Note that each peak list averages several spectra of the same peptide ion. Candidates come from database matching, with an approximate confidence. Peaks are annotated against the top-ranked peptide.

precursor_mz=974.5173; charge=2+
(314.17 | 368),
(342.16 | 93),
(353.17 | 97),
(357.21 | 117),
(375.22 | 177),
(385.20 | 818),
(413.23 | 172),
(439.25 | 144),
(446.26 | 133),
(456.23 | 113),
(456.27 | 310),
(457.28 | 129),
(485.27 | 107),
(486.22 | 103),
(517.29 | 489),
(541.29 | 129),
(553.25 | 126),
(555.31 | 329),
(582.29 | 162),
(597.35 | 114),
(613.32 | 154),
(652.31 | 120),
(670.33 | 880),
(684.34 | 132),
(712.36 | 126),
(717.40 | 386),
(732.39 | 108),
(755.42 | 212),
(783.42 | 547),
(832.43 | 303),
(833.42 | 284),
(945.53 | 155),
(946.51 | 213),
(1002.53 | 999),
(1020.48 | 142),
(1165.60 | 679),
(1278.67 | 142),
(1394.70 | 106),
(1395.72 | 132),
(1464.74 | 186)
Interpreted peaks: [(375.22, "y3+ +DLK"), (446.26, "y4+ +A"), (517.29, "y5+ +A"), (717.40, "y7+ +SI"), (832.43, "y8+ +D"), (1002.53, "y10+ +GI"), (1165.60, "y11+ +Y"), (1278.67, "y12+ +I"), (1464.74, "y14+ +AD"), (314.17, "b3+ +AIE"), (385.20, "b4+ +A"), (555.31, "b6+ +VA"), (670.33, "b7+ +D"), (783.42, "b8+ +I"), (357.21, "y3-H2O+"), (755.42, "a8+"), (833.42, "y8+ 13C")]
Candidates, best first:
* AIEAVADIYGIDSIAADLK | confident
PTMs: none | Calculated monoisotopic mass: 1947.0201 Da | Matched intensity: 69% | Bonds covered: 12 of 18

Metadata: The biological material was derived from Zea mays. Fragmentation was carried out by CID.